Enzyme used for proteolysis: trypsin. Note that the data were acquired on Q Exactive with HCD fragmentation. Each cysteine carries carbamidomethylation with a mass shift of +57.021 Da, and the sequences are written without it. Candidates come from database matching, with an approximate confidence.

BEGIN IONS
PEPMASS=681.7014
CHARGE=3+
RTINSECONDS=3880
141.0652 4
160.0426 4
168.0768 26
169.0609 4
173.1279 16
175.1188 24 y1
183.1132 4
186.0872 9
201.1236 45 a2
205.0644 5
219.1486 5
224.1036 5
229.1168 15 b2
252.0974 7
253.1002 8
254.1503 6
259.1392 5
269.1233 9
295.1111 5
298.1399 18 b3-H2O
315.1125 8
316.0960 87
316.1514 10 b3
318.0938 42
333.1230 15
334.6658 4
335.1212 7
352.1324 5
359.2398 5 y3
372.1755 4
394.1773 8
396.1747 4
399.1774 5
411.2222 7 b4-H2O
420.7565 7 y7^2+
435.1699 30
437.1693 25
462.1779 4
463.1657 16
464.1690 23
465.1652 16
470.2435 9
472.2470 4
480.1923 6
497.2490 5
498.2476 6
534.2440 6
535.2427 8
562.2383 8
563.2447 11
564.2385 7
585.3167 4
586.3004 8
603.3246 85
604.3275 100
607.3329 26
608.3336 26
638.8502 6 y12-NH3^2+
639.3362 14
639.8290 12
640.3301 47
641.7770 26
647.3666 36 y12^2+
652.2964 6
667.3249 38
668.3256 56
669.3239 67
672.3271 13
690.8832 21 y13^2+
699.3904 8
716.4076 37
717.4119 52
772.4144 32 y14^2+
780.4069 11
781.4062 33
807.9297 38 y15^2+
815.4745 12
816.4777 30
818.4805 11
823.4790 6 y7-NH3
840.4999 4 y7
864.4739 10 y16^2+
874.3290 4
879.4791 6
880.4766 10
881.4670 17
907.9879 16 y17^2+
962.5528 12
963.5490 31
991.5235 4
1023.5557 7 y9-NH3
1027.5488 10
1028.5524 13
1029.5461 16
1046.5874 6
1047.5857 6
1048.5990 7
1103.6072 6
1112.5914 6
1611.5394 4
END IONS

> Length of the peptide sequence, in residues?
A total of 19 residues.

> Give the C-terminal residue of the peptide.
R, arginine.

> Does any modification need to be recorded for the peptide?
Negative.

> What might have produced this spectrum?
DLSLAYSPGVAEPVREIAR, 99%

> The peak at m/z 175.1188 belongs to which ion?
The peak at m/z 175.1188 is the ion y1, which here means the last residue (R), charge 1+.